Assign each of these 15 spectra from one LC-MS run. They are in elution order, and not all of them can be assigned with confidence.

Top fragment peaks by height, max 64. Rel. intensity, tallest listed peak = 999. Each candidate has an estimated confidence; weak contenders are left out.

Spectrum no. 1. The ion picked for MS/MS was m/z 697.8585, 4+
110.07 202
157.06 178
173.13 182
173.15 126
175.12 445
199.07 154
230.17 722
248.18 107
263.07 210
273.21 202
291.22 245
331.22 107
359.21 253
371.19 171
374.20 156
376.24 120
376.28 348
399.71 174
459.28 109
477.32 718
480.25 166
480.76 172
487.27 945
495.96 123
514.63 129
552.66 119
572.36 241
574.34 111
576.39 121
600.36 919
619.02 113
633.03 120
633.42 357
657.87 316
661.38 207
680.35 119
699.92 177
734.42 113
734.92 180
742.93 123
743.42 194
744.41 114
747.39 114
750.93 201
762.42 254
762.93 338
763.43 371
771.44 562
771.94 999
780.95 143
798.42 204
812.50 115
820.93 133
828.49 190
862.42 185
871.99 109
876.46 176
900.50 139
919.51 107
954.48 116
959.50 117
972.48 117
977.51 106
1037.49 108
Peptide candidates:
- [TMT6plex]-EQLM[Oxidation]NSSLGSGTASLRS[Phospho]NPK[TMT6plex]R at M+1: 25%
- [TMT6plex]-EQLM[Oxidation]NSSLGS[Phospho]GTASLRSNPK[TMT6plex]R at M+1: 10%
- [TMT6plex]-EQLM[Oxidation]NSSLGSGTAS[Phospho]LRSNPK[TMT6plex]R at M+1: 5%
- [TMT6plex]-EQLM[Oxidation]NSSLGSGT[Phospho]ASLRSNPK[TMT6plex]R at M+1: 5%
These differ only in where the modification sits.
Observed mass: 2787.405 Da (M+1 peak)
Fragment ions (first sequence): y1 at 175.12 | whole tag at 230.17 | a1 at 331.22 | b1 at 359.21 | a2 at 459.28 | b2 at 487.27 | a3 at 572.36 | b3 at 600.36 | y12-H3PO4++ at 742.93 | b4 at 747.39 | y13-H3PO4++ at 771.44 | y13-H3PO4++ M+1 at 771.94 | y5-H3PO4 at 812.50

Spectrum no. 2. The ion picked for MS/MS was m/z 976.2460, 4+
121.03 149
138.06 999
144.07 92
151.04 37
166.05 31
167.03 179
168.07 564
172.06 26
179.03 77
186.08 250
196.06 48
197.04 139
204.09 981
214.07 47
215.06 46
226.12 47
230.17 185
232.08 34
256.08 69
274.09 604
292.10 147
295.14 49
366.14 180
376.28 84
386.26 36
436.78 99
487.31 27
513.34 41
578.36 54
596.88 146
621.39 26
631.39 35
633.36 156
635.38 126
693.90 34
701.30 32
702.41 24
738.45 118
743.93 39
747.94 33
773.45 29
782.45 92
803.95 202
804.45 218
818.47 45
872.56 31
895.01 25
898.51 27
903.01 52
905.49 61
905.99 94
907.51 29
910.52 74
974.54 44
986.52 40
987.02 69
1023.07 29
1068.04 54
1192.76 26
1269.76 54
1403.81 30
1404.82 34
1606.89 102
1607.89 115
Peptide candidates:
- [TMT6plex]-AVK[TMT6plex]DTLS[Phospho]NPQS[Phospho]PQPSPYNS[Phospho]PK[TMT6plex]PQHK[TMT6plex]: 70%
- [TMT6plex]-AVK[TMT6plex]DT[Phospho]LSNPQS[Phospho]PQPSPYNS[Phospho]PK[TMT6plex]PQHK[TMT6plex]: 15%
These differ only in where the modification sits.
Protein: E3 ubiquitin-protein ligase NEDD4-like (Nedd4l, Q8CFI0)
Observed mass: 3900.955 Da
Fragment ions (first sequence): whole tag at 230.17 | y1 at 376.28 | b4++ at 436.78 | b5++ at 487.31 | y2 at 513.34 | b7-H3PO4++ at 578.36 | y6++ at 596.88 | y7-H3PO4++ at 631.39 | b8-H3PO4++ at 635.38 | y4 at 738.45 | b10-H3PO4++ at 747.94 | y10-H3PO4++ at 818.47 | b4 at 872.56 | y12-H3PO4++ at 910.52 | y13-H3PO4++ at 974.54 | y14-H3PO4++ at 1023.07 | y6 at 1192.76 | b8-H3PO4 at 1269.76

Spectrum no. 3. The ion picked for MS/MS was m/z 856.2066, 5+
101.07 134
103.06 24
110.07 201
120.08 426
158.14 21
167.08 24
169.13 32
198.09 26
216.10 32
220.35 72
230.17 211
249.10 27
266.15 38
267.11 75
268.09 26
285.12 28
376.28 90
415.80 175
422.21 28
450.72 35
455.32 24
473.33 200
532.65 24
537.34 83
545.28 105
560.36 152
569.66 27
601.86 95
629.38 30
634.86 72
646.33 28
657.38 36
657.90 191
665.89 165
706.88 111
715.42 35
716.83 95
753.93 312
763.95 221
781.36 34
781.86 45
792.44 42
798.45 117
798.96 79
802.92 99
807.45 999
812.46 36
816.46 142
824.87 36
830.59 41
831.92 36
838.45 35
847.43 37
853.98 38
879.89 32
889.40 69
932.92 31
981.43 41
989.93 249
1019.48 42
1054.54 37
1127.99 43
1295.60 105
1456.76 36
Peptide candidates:
- [TMT6plex]-EGETQSGTFEHESQSDFQNSQS[Phospho]PVQEQDK[TMT6plex]PK[TMT6plex] at M+1: 70%
- [TMT6plex]-EGETQSGTFEHESQSDFQNS[Phospho]QSPVQEQDK[TMT6plex]PK[TMT6plex] at M+1: 20%
These differ only in where the modification sits.
Protein: RNA binding motif protein 6 (Rbm6, S4R1W5)
Observed mass: 4275.997 Da (M+1 peak)
Fragment ions (first sequence): imm Q at 101.07 | imm H at 110.07 | imm F at 120.08 | int QS-H2O at 198.09 | int QS at 216.10 | whole tag at 230.17 | int EH-H2O at 249.10 | int EH at 267.11 | y1 at 376.28 | y3++ at 415.80 | y2-H2O at 455.32 | y2 at 473.33 | y5++ at 537.34 | b3 at 545.28 | y6++ at 601.86 | b4 at 646.33 | y7-NH3++ at 657.38 | y7++ at 665.89 | b11++ at 716.83 | y9++ at 763.95 | b12++ at 781.36 | b12++ M+1 at 781.86 | b13++ at 824.87 | y3 at 830.59 | y10-H2O++ at 838.45 | b14-H2O++ at 879.89 | b16++ at 989.93 | b8 at 1019.48 | b10 at 1295.60

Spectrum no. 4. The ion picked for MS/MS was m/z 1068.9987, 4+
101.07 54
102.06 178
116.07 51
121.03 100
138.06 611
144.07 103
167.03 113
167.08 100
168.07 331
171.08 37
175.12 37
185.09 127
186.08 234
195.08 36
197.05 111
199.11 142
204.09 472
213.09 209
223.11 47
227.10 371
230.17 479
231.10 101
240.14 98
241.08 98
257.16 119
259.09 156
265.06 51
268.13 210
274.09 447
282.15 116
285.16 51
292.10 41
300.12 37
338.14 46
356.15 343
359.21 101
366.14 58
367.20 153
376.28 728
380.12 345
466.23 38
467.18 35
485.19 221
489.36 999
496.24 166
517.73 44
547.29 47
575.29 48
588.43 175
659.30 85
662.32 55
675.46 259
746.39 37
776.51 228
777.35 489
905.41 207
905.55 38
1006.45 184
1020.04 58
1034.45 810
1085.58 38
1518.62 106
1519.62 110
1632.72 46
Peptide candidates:
- [TMT6plex]-ESESDQEPEEEIGM[Oxidation]TS[Phospho]EK[TMT6plex]NDETESTETSVLK[TMT6plex] at M+2: 30%
- [TMT6plex]-ESESDQEPEEEIGM[Oxidation]T[Phospho]SEK[TMT6plex]NDETESTETSVLK[TMT6plex] at M+2: 20%
- [TMT6plex]-ESESDQEPEEEIGM[Oxidation]TSEK[TMT6plex]NDETES[Phospho]TETSVLK[TMT6plex] at M+2: 15%
- [TMT6plex]-ESESDQEPEEEIGM[Oxidation]TSEK[TMT6plex]NDET[Phospho]ESTETSVLK[TMT6plex] at M+2: 15%
These differ only in where the modification sits.
Observed mass: 4271.966 Da (M+2 peak)
Fragment ions (first sequence): imm Q at 101.07 | imm E at 102.06 | whole tag at 230.17 | int EPE-H2O at 338.14 | int EPE at 356.15 | b1 at 359.21 | y1 at 376.28 | int EPEE at 485.19 | y2 at 489.36 | a3 at 547.29 | b3 at 575.29 | y3 at 588.43 | b4 at 662.32 | y4 at 675.46 | y5 at 776.51 | b5 at 777.35 | b6 at 905.41 | y6 at 905.55 | a7 at 1006.45 | b7 at 1034.45 | b11 at 1518.62 | b11 M+1 at 1519.62

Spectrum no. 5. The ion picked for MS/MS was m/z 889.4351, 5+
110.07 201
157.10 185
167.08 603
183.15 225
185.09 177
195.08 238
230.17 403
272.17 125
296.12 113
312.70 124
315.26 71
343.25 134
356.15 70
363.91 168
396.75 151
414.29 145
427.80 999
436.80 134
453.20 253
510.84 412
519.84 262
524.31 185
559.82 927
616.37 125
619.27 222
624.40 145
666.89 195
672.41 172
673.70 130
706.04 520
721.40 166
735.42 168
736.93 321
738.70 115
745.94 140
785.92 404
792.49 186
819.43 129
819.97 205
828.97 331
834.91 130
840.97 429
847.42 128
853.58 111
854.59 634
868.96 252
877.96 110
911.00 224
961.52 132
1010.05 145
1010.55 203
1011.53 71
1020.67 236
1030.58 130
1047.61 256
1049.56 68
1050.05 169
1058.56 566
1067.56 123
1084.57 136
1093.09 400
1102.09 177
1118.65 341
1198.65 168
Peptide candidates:
- [TMT6plex]-IAK[TMT6plex]T[Phospho]PS[Phospho]PPEEPSPLPS[Phospho]PTAS[Phospho]PNHTLAPASPAPVRPR: 50%
- [TMT6plex]-IAK[TMT6plex]T[Phospho]PS[Phospho]PPEEPS[Phospho]PLPSPTAS[Phospho]PNHTLAPASPAPVRPR: 20%
- [TMT6plex]-IAK[TMT6plex]T[Phospho]PSPPEEPS[Phospho]PLPS[Phospho]PTAS[Phospho]PNHTLAPASPAPVRPR: 15%
These differ only in where the modification sits.
Observed mass: 4442.139 Da
Fragment ions (first sequence): imm H at 110.07 | int PS-CO at 157.10 | int PS-H2O at 167.08 | int PS at 185.09 | whole tag at 230.17 | y2 at 272.17 | y5++ at 312.70 | a1 at 315.26 | b1 at 343.25 | int PEE at 356.15 | y7++ at 396.75 | b2 at 414.29 | b4-H3PO4++ at 427.80 | int PPEE at 453.20 | y10++ at 524.31 | y11++ at 559.82 | y12++ at 616.37 | y5 at 624.40 | y13++ at 666.89 | b9-H3PO4++ at 721.40 | y14++ at 735.42 | b10-H3PO4++ at 785.92 | y7 at 792.49 | b10++ at 834.91 | y16++ at 840.97 | b4-H3PO4 at 854.59 | b12-H3PO4++ at 877.96 | y18-H3PO4++ at 911.00 | y19-H3PO4++ at 961.52 | y20-H3PO4++ at 1010.05 | y20-H3PO4++ M+1 at 1010.55 | y10-NH3 at 1030.58 | y10 at 1047.61 | y11 at 1118.65

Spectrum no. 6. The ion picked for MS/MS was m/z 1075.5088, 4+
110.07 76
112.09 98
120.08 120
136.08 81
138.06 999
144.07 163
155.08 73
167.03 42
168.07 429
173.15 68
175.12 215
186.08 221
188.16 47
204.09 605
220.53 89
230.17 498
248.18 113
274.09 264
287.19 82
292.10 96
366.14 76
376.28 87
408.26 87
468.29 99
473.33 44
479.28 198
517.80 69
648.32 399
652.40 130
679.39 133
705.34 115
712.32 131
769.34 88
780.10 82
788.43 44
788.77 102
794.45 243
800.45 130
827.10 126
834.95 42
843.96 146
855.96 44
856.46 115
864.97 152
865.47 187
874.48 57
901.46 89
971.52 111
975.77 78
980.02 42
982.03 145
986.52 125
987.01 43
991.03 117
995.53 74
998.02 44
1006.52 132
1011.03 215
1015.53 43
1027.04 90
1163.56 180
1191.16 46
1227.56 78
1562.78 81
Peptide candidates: unassigned
Observed mass: 4298.006 Da

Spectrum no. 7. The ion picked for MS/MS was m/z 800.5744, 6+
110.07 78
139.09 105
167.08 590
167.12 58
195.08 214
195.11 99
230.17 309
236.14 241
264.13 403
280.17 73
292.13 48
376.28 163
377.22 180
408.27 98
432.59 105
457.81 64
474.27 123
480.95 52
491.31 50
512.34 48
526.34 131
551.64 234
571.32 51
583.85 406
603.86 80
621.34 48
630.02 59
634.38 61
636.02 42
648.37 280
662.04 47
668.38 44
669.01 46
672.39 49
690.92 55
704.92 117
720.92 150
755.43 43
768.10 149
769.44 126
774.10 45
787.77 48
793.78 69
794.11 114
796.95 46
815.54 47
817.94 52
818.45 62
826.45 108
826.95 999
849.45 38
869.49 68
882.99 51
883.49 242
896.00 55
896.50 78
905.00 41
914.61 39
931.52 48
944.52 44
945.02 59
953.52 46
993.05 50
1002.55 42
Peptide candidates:
- [TMT6plex]-VK[TMT6plex]EVHDELEDLPS[Phospho]PPPPLS[Phospho]PPPTTS[Phospho]PHK[TMT6plex]QTEDK[TMT6plex]: 80%
- [TMT6plex]-VK[TMT6plex]EVHDELEDLPS[Phospho]PPPPLS[Phospho]PPPT[Phospho]TSPHK[TMT6plex]QTEDK[TMT6plex]: 5%
- [TMT6plex]-VK[TMT6plex]EVHDELEDLPS[Phospho]PPPPLS[Phospho]PPPTT[Phospho]SPHK[TMT6plex]QTEDK[TMT6plex]: 5%
These differ only in where the modification sits.
Protein: Gephyrin (Gphn, Q8BUV3)
Observed mass: 4797.403 Da
Fragment ions (first sequence): imm H at 110.07 | int PP-CO at 167.12 | int PP at 195.11 | whole tag at 230.17 | y1 at 376.28 | b3++ at 408.27 | b7+++ at 432.59 | b4++ at 457.81 | y2-NH3 at 474.27 | y8+++ at 480.95 | y2 at 491.31 | b5++ at 526.34 | b10+++ at 551.64 | b6++ at 583.85 | y6++ at 603.86 | b7++ at 648.37 | y7++ at 672.39 | b8++ at 704.92 | y8++ at 720.92 | y9-H3PO4++ at 755.43 | b9++ at 769.44 | b3 at 815.54 | b10-H2O++ at 817.94 | b10-H2O++ M+1 at 818.45 | b10++ at 826.95 | y5 at 849.45 | b11++ at 883.49 | y12-H3PO4++ at 905.00 | b4 at 914.61 | y13-H3PO4++ at 953.52

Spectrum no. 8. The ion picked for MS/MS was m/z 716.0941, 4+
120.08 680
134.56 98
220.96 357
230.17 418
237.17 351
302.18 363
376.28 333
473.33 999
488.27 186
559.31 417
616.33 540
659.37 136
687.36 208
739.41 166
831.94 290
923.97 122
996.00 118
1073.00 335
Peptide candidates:
- [TMT6plex]-NSGAGAS[Phospho]GGSGSGEN[Deamidated]GRVVSQDFPK[TMT6plex]: 75%
Observed mass: 2860.347 Da
Fragment ions: imm F at 120.08 | whole tag at 230.17 | y2++ at 237.17 | y1 at 376.28 | y2 at 473.33 | b3 at 488.27 | b4 at 559.31 | b5 at 616.33 | a6 at 659.37 | b6 at 687.36 | y13++ at 831.94

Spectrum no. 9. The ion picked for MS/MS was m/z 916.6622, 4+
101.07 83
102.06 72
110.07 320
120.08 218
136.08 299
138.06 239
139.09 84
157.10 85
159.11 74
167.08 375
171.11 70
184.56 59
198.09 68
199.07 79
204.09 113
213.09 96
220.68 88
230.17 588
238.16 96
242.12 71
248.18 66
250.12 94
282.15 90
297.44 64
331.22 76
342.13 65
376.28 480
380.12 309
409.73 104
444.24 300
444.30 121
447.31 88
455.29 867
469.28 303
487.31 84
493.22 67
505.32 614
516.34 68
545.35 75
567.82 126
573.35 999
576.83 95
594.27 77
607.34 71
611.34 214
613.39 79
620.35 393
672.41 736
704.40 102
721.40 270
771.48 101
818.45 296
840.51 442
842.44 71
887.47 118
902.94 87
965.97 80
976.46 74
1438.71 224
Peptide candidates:
- [TMT6plex]-TLEVVS[Phospho]PSQSVTGS[Phospho]AGHTPYYQS[Phospho]PTDEK[TMT6plex]: 30%
- [TMT6plex]-TLEVVS[Phospho]PSQSVTGSAGHT[Phospho]PYYQS[Phospho]PTDEK[TMT6plex]: 25%
- [TMT6plex]-TLEVVS[Phospho]PSQS[Phospho]VTGSAGHTPYYQS[Phospho]PTDEK[TMT6plex]: 20%
- [TMT6plex]-TLEVVS[Phospho]PSQSVT[Phospho]GSAGHTPYYQS[Phospho]PTDEK[TMT6plex]: 15%
These differ only in where the modification sits.
Protein: Microtubule-associated protein 1B (Map1b, P14873)
Observed mass: 3662.620 Da
Fragment ions (first sequence): imm Q at 101.07 | imm E at 102.06 | imm H at 110.07 | imm Y at 136.08 | whole tag at 230.17 | b1 at 331.22 | y1 at 376.28 | y5++ at 409.73 | y6-H3PO4++ at 444.24 | b2 at 444.30 | y2-H2O at 487.31 | y2 at 505.32 | a3 at 545.35 | b3 at 573.35 | y3 at 620.35 | b4 at 672.41 | y4 at 721.40 | b5 at 771.48 | y5 at 818.45 | b6-H3PO4 at 840.51 | y6-H3PO4 at 887.47 | y14-H3PO4++ at 902.94 | y10-H3PO4 at 1438.71

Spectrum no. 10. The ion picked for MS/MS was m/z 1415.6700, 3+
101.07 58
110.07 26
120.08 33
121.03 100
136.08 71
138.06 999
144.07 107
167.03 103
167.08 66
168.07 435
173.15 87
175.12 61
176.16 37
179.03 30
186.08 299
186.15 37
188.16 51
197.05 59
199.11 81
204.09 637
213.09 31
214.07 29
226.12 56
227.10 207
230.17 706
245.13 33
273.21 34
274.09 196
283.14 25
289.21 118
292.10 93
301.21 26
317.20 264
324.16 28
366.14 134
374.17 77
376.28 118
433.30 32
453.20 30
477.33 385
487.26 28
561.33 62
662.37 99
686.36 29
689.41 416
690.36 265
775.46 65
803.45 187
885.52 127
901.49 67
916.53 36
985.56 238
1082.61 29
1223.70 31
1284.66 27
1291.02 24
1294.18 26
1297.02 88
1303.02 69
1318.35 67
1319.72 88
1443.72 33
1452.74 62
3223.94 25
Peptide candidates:
- [TMT6plex]-SPFEIIS[Phospho]PPAS[Phospho]PPEM[Oxidation]TGQRVPSAPGQES[Phospho]PVPDTK[TMT6plex]: 60%
- [TMT6plex]-SPFEIIS[Phospho]PPASPPEM[Oxidation]TGQRVPS[Phospho]APGQES[Phospho]PVPDTK[TMT6plex]: 15%
- [TMT6plex]-SPFEIIS[Phospho]PPASPPEM[Oxidation]T[Phospho]GQRVPSAPGQES[Phospho]PVPDTK[TMT6plex]: 10%
These differ only in where the modification sits.
Observed mass: 4243.988 Da
Fragment ions (first sequence): imm Q at 101.07 | imm F at 120.08 | int APG at 226.12 | whole tag at 230.17 | int PGQ at 283.14 | a1 at 289.21 | b1 at 317.20 | int PPE at 324.16 | int PFE at 374.17 | y1 at 376.28 | y2 at 477.33 | int PFEI at 487.26 | b3 at 561.33 | a4 at 662.37 | y4 at 689.41 | b4 at 690.36 | a5 at 775.46 | b5 at 803.45 | y6 at 885.52 | b6 at 916.53 | b7-H3PO4 at 985.56 | b8-H3PO4 at 1082.61

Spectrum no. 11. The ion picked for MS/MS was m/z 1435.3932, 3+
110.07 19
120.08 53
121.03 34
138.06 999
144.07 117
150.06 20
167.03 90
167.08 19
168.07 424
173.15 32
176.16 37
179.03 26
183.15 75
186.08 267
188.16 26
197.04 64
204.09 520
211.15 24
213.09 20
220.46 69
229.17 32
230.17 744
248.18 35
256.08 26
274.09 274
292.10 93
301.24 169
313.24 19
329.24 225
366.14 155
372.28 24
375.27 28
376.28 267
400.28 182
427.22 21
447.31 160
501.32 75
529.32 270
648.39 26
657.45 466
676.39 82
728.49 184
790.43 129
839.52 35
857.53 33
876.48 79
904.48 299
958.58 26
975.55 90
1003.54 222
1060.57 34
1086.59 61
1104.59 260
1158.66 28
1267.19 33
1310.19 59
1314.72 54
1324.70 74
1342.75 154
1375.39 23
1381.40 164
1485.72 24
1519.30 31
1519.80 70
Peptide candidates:
- [TMT6plex]-VAEFNNVTPLSEEEVTSVK[TMT6plex]DM[Oxidation]S[Phospho]PSAETEAPLAK[TMT6plex] at M+1: 70%
- [TMT6plex]-VAEFNNVTPLSEEEVTS[Phospho]VK[TMT6plex]DM[Oxidation]SPSAETEAPLAK[TMT6plex] at M+1: 10%
- [TMT6plex]-VAEFNNVTPLS[Phospho]EEEVTSVK[TMT6plex]DM[Oxidation]SPSAETEAPLAK[TMT6plex] at M+1: 10%
- [TMT6plex]-VAEFNNVTPLSEEEVT[Phospho]SVK[TMT6plex]DM[Oxidation]SPSAETEAPLAK[TMT6plex] at M+1: 5%
These differ only in where the modification sits.
Protein: Microtubule-associated protein 4 (Map4, P27546)
Observed mass: 4303.158 Da (M+1 peak)
Fragment ions (first sequence): imm F at 120.08 | int PL-CO at 183.15 | int PL at 211.15 | whole tag at 230.17 | a1 at 301.24 | b1 at 329.24 | a2 at 372.28 | y1 at 376.28 | b2 at 400.28 | int PLSE at 427.22 | y2 at 447.31 | a3 at 501.32 | b3 at 529.32 | a4 at 648.39 | y4 at 657.45 | b4 at 676.39 | y5 at 728.49 | b5 at 790.43 | y6-H2O at 839.52 | y6 at 857.53 | a6 at 876.48 | b6 at 904.48 | y7 at 958.58 | a7 at 975.55 | b7 at 1003.54 | b8-H2O at 1086.59 | b8 at 1104.59 | y9 at 1158.66 | b10 at 1314.72 | y11 at 1342.75

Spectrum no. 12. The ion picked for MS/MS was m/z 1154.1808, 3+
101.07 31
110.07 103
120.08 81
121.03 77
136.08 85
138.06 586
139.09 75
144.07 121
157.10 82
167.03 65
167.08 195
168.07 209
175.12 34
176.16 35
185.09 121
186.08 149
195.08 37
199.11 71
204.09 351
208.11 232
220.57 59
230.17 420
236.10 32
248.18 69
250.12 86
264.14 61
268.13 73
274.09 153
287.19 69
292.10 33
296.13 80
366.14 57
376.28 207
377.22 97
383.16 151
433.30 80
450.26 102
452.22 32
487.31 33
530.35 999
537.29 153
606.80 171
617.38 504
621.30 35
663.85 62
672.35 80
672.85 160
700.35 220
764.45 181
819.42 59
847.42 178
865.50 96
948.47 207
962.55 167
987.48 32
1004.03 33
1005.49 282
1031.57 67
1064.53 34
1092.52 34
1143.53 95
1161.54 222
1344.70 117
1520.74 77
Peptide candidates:
- [TMT6plex]-GYSYFTGSS[Phospho]PPLS[Phospho]PSTPSES[Phospho]PTFSPGK[TMT6plex]: 90%
Precursor error: +5.7 ppm
Protein: Protein bassoon (Bsn, O88737)
Observed mass: 3459.521 Da
Fragment ions: imm F at 120.08 | imm Y at 136.08 | int PS-CO at 157.10 | int PS-H2O at 167.08 | int PS at 185.09 | int TP at 199.11 | whole tag at 230.17 | b1 at 287.19 | y1 at 376.28 | y2 at 433.30 | b2 at 450.26 | y3 at 530.35 | b3 at 537.29 | y4 at 617.38 | a4 at 672.35 | y11-H3PO4++ at 672.85 | b4 at 700.35 | y5 at 764.45 | a5 at 819.42 | b5 at 847.42 | y6 at 865.50 | b6 at 948.47 | y7 at 962.55 | b7-H2O at 987.48 | b7 at 1005.49 | y8-H3PO4 at 1031.57 | a8 at 1064.53 | b8 at 1092.52 | b9-H3PO4 at 1161.54 | y11-H3PO4 at 1344.70

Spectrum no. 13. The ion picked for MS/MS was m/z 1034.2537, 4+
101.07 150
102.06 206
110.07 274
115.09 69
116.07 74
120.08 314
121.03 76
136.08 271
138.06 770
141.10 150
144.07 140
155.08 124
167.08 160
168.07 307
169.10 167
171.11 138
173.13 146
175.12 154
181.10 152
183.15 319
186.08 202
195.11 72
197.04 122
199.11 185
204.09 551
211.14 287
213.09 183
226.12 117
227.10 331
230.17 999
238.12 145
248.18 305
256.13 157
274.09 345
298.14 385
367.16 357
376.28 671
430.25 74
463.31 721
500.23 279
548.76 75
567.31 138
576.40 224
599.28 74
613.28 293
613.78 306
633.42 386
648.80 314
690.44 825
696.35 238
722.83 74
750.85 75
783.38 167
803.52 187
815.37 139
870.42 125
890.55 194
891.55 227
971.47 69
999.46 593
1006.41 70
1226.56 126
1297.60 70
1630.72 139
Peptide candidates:
- [TMT6plex]-EAHESSEPEAFGEPASEGES[Phospho]PGPDPLLSVSLGGLSK[TMT6plex] at M+2: 50%
- [TMT6plex]-EAHESSEPEAFGEPASEGESPGPDPLLS[Phospho]VSLGGLSK[TMT6plex] at M+2: 30%
- [TMT6plex]-EAHESSEPEAFGEPAS[Phospho]EGESPGPDPLLSVSLGGLSK[TMT6plex] at M+2: 15%
These differ only in where the modification sits.
Protein: Serine/threonine-protein kinase LMTK1 (Aatk, Q80YE4)
Observed mass: 4132.986 Da (M+2 peak)
Fragment ions (first sequence): imm E at 102.06 | imm H at 110.07 | imm F at 120.08 | whole tag at 230.17 | int PAS-H2O at 238.12 | int PAS at 256.13 | int PEA at 298.14 | int PGPD at 367.16 | y1 at 376.28 | b2 at 430.25 | y2 at 463.31 | b7++ at 500.23 | b8++ at 548.76 | b3 at 567.31 | y3 at 576.40 | b9++ at 613.28 | b9++ M+1 at 613.78 | y4 at 633.42 | b10++ at 648.80 | y5 at 690.44 | b4 at 696.35 | b12++ at 750.85 | b5 at 783.38 | y6 at 803.52 | b13++ at 815.37 | b6 at 870.42 | y7 at 890.55 | y7 M+1 at 891.55 | a7 at 971.47 | b7 at 999.46

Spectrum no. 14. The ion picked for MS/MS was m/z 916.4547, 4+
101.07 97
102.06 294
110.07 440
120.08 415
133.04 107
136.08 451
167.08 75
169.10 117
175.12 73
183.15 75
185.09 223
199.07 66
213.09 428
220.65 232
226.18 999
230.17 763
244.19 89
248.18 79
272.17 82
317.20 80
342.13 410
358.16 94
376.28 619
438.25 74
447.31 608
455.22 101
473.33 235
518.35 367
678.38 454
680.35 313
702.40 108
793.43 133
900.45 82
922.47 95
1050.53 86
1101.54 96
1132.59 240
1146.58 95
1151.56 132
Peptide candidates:
- [TMT6plex]-SYAEIEQTITLDHS[Phospho]EGFSVLPDELC[Carbamidomethyl]AAK[TMT6plex] at M+1: 30%
- [TMT6plex]-SYAEIEQTIT[Phospho]LDHSEGFSVLPDELC[Carbamidomethyl]AAK[TMT6plex] at M+1: 30%
- [TMT6plex]-SYAEIEQTITLDHSEGFS[Phospho]VLPDELC[Carbamidomethyl]AAK[TMT6plex] at M+1: 20%
- [TMT6plex]-SYAEIEQT[Phospho]ITLDHSEGFSVLPDELC[Carbamidomethyl]AAK[TMT6plex] at M+1: 10%
These differ only in where the modification sits.
Protein: Ankyrin-2 (Ank2, Q8C8R3)
Observed mass: 3661.790 Da (M+1 peak)
Fragment ions (first sequence): imm Q at 101.07 | imm E at 102.06 | imm H at 110.07 | imm F at 120.08 | imm C(cam) at 133.04 | imm Y at 136.08 | int PD-CO at 185.09 | int PD at 213.09 | whole tag at 230.17 | b1 at 317.20 | int PDE at 342.13 | int DEL at 358.16 | y1 at 376.28 | y2 at 447.31 | int LPDE at 455.22 | y3 at 518.35 | y4 at 678.38 | b4 at 680.35 | b5 at 793.43 | b14-H3PO4++ at 900.45 | b6 at 922.47 | b7 at 1050.53 | y8 at 1132.59

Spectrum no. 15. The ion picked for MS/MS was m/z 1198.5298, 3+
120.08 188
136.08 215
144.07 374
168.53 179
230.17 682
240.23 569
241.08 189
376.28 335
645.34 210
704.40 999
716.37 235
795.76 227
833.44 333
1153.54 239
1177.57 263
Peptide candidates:
- [TMT6plex]-EGTQAS[Phospho]EGYFSQSQEEEFAQSEEPC[Carbamidomethyl]AK[TMT6plex] at M+2: 30%
- [TMT6plex]-EGTQASEGY[Phospho]FSQSQEEEFAQSEEPC[Carbamidomethyl]AK[TMT6plex] at M+2: 15%
- [TMT6plex]-EGTQASEGYFS[Phospho]QSQEEEFAQSEEPC[Carbamidomethyl]AK[TMT6plex] at M+2: 5%
- [TMT6plex]-EGTQASEGYFSQS[Phospho]QEEEFAQSEEPC[Carbamidomethyl]AK[TMT6plex] at M+2: 5%
These differ only in where the modification sits.
Observed mass: 3592.568 Da (M+2 peak)
Fragment ions (first sequence): imm F at 120.08 | imm Y at 136.08 | whole tag at 230.17 | y1 at 376.28 | b4 at 645.34 | y4 at 704.40 | b5 at 716.37 | y5 at 833.44 | y8 at 1177.57

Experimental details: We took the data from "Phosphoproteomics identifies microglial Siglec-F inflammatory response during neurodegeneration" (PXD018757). The sample was sourced from Mus musculus. The sample: method: TMT labelled, phosphopeptide enrichment, LC-MS/MS. Proteins were proteolysed with trypsin. Fragmentation by HCD.